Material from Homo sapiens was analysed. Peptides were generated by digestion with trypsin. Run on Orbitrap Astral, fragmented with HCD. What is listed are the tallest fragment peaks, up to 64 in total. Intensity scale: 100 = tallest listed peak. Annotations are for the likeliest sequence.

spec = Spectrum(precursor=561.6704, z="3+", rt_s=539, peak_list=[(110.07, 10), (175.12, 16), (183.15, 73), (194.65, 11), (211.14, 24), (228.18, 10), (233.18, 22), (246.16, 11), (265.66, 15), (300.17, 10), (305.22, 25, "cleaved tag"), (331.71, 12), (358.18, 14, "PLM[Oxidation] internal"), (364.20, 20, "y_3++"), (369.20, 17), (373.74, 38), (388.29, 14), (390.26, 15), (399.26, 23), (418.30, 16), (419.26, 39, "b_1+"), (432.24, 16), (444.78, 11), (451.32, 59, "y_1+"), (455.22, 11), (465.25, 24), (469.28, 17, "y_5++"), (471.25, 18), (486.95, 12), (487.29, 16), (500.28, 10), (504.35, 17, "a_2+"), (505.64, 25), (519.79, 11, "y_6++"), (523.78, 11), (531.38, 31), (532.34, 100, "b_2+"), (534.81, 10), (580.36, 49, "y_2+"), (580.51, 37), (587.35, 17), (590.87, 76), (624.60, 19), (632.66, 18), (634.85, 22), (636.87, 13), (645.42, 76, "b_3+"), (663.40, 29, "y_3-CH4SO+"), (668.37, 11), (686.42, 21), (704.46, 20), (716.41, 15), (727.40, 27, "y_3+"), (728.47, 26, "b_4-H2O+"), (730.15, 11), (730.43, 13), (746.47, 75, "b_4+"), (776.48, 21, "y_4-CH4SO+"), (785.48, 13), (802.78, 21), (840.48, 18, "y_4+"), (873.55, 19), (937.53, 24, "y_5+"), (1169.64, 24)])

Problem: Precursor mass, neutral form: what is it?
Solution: Subtract 1.00728 from the m/z and multiply the result by 3: 1681.989 Da.

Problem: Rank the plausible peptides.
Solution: [TMTpro]-NLLTPLM[Oxidation]EK[TMTpro] (prob. 99%)

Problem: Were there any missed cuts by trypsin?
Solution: No site was missed.